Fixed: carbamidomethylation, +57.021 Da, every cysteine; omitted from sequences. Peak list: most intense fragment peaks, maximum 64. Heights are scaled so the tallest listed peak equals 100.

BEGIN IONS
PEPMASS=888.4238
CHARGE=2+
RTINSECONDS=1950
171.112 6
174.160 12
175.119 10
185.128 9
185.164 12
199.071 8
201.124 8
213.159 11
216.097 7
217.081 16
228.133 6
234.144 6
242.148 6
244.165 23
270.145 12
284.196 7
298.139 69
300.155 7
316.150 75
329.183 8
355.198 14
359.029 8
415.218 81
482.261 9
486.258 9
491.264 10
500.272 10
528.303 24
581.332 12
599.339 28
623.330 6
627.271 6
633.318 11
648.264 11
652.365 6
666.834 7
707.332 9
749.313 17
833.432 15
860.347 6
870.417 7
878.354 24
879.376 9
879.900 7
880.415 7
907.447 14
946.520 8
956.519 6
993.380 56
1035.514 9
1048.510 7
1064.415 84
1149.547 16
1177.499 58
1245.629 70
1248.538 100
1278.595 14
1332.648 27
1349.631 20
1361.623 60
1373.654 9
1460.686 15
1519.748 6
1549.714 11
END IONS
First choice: DTVVIALADETCDEPK
Match probability: 99%
Mods: only the fixed ones | Precursor error: +2.0 ppm | Explained intensity: 67% | Bonds covered: 11 of 15 | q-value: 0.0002
Fragment matches:
mz,ion
185.13,internal IA
185.16,internal VI-CO
199.07,b_2-H2O
201.12,internal TV
213.16,internal VI
217.08,b_2
244.17,y_2
284.20,internal VIA
298.14,b_3-H2O
300.16,internal LAD
316.15,b_3
355.20,y_3-H2O
415.22,b_4
528.30,b_5
581.33,b_6-H2O
599.34,b_6
648.26,y_5
749.31,y_6
860.35,y_7-H2O
878.35,y_7
879.90,parent-NH3^2
993.38,y_8
1064.42,y_9
1177.50,y_10
1248.54,y_11
1361.62,y_12
1460.69,y_13
Further peaks fit a co-eluting peptide: VSAGLAENQSLSEAWSK [z=2] - y_2 234.14, y_6 707.33, y_8 907.45, y_9 1035.51, y_10 1149.55, y_11 1278.60, y_12 1349.63

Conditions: Sample source (organism): Nicotiana benthamiana. Proteins were subjected to digestion with trypsin. Mass spectrometer Q Exactive, fragmentation HCD.